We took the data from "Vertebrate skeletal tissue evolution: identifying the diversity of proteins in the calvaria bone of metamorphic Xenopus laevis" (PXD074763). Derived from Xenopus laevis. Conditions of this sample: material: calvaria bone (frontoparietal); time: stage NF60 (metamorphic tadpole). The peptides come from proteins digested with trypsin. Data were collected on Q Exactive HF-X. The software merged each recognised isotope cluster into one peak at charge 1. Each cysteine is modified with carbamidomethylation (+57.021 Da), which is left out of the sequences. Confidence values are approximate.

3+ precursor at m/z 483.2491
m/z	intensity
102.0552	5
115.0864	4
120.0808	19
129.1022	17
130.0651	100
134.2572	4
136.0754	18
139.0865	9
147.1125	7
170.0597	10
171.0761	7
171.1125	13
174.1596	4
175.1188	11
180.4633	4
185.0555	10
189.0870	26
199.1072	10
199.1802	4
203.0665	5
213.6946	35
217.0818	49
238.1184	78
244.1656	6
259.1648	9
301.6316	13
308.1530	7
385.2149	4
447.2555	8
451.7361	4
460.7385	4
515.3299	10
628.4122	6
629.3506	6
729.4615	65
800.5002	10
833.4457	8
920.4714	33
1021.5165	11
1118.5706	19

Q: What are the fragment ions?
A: y1 +R at 175.1188 | y5 at 629.3506 | y7 +GF at 833.4457 | y8 +S at 920.4714 | y8++ at 460.7385 | y9 +T at 1021.5165 | y10 +P at 1118.5706 | b2 +SE at 217.0818 | y8-H2O++ at 451.7361 | a2 at 189.0870 | E immonium at 102.0552 | F immonium at 120.0808

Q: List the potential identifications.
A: SELPTSGFGHFIR, probability 99%

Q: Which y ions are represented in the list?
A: y1, y5, y7, y8, y9 and y10.